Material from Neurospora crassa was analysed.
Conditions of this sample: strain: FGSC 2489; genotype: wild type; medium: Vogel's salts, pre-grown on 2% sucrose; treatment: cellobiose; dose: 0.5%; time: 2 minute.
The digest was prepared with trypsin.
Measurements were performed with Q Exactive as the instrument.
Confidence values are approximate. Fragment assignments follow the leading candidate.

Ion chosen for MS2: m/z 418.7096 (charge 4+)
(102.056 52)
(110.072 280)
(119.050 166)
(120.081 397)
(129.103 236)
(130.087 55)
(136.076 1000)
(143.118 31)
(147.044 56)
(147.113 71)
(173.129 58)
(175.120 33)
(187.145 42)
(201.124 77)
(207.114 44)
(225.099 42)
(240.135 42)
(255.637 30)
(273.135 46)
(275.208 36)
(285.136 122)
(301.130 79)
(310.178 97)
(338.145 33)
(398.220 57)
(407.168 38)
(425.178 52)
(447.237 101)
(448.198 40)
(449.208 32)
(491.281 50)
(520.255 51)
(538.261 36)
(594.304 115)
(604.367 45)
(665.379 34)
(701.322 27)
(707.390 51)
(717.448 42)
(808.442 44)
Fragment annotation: 102.06 = immonium E, 110.07 = immonium H, 120.08 = immonium F, 129.10 = y1-18, 130.09 = y1-17, 136.08 = immonium Y, 147.11 = y1, 173.13 = int(SL-28), 201.12 = int(SL), 207.11 = a2, 225.10 = int(HS), 273.14 = int(HY-28), 285.14 = int(FH), 301.13 = int(HY), 310.18 = y2, 338.15 = int(AEH), 398.22 = int(LFH), 425.18 = int(AEHS), 447.24 = y3, 448.20 = int(FHY), 594.30 = y4, 701.32 = b6, 707.39 = y5, 808.44 = y6
Call: YAEHSLYTLFHYK [0.99]
Modifications: none
Formula: C81H110N18O21
Calculated mass: 1670.8093 Da
Precursor error: +0.0 ppm
Matched intensity: 81%
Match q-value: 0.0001
Taxon: Neurospora crassa
Residues the ladder does not order: Y1-L6